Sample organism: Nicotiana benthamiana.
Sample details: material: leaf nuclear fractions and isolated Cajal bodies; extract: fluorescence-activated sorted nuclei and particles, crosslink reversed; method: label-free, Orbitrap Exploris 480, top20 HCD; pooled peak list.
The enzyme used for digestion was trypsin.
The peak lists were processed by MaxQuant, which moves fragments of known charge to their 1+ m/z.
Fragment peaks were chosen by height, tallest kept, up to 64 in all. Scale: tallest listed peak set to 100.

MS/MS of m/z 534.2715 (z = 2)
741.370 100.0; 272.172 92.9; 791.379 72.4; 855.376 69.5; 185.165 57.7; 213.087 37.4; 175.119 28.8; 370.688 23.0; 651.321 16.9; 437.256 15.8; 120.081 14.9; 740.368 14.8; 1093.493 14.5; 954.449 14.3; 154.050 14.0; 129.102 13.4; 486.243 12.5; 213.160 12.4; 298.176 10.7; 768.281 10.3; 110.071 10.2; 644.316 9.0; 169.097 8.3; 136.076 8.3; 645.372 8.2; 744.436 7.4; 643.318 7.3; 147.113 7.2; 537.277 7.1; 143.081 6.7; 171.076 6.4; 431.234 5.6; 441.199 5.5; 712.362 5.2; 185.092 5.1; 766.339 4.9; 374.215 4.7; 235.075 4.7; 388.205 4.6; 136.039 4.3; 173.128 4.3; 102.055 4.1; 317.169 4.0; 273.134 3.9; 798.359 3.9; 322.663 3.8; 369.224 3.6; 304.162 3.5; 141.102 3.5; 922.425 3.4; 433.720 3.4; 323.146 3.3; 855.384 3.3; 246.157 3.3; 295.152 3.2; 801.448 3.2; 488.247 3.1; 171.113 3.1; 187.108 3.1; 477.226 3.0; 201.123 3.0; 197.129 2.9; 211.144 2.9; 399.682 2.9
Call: LVGM(ox)NYQAR, probability 90%
Precursor mass error: +5.1 ppm | Intensity explained: 35% | Observed mass: 1066.528 Da
Fragment ions:
741.370 100.0 = ?; 272.172 92.9 = ?; 791.379 72.4 = y7-CH4SO; 855.376 69.5 = y7; 185.165 57.7 = a2; 213.087 37.4 = ?; 175.119 28.8 = y1; 370.688 23.0 = ?; 651.321 16.9 = y5; 437.256 15.8 = ?; 120.081 14.9 = ?; 740.368 14.8 = ?; 1093.493 14.5 = ?; 954.449 14.3 = y8; 154.050 14.0 = ?; 129.102 13.4 = ?; 486.243 12.5 = ?; 213.160 12.4 = b2; 298.176 10.7 = ?; 768.281 10.3 = ?; 110.071 10.2 = ?; 644.316 9.0 = ?; 169.097 8.3 = ?; 136.076 8.3 = immonium Y; 645.372 8.2 = ?; 744.436 7.4 = ?; 643.318 7.3 = ?; 147.113 7.2 = ?; 537.277 7.1 = y4; 143.081 6.7 = ?; 171.076 6.4 = ?; 431.234 5.6 = ?; 441.199 5.5 = ?; 712.362 5.2 = ?; 185.092 5.1 = ?; 766.339 4.9 = ?; 374.215 4.7 = y3; 235.075 4.7 = ?; 388.205 4.6 = ?; 136.039 4.3 = ?; 173.128 4.3 = ?; 102.055 4.1 = ?; 317.169 4.0 = ?; 273.134 3.9 = ?; 798.359 3.9 = y6; 322.663 3.8 = ?; 369.224 3.6 = ?; 304.162 3.5 = ?; 141.102 3.5 = ?; 922.425 3.4 = ?; 433.720 3.4 = ?; 323.146 3.3 = ?; 855.384 3.3 = ?; 246.157 3.3 = y2; 295.152 3.2 = ?; 801.448 3.2 = ?; 488.247 3.1 = ?; 171.113 3.1 = ?; 187.108 3.1 = ?; 477.226 3.0 = ?; 201.123 3.0 = ?; 197.129 2.9 = ?; 211.144 2.9 = ?; 399.682 2.9 = y6++